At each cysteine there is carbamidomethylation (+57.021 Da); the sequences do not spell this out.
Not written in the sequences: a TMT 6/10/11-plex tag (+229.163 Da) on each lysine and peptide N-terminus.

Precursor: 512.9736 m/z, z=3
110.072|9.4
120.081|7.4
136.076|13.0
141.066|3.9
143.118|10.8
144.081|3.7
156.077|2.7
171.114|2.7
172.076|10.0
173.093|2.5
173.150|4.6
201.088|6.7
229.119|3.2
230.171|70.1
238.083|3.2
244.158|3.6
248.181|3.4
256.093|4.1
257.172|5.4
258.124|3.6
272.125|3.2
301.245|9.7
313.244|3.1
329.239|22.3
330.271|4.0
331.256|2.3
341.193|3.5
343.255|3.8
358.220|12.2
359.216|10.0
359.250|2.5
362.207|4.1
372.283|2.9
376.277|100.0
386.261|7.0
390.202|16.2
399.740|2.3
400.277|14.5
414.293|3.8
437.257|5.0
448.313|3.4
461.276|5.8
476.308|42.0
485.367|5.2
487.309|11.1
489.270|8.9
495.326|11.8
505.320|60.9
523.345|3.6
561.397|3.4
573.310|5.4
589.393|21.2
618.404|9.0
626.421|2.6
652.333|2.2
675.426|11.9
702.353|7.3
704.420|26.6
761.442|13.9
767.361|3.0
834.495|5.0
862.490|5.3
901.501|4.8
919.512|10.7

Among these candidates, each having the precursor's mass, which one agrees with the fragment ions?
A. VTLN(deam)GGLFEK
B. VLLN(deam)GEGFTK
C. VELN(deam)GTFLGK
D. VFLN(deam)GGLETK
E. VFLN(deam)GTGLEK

VFLN(deam)GTGLEK, listed as E.

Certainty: 99%
Annotation: 376.277 (y1); 230.171 (whole tag); 505.320 (y2); 476.308 (b2); 704.420 (b4); 329.239 (b1); 589.393 (b3); 761.442 (b5); 675.426 (y4); 487.309 (y2-H2O); 143.118 (GL-CO internal); 919.512 (b7); 301.245 (a1); 618.404 (y3); 120.081 (imm F); 862.490 (b6); 834.495 (a6); 901.501 (b7-H2O); 244.158 (y2-H2O²⁺); 561.397 (a3); 448.313 (a2); 229.119 (LN(deam) internal); 171.114 (GL internal); 359.250 (y1-NH3)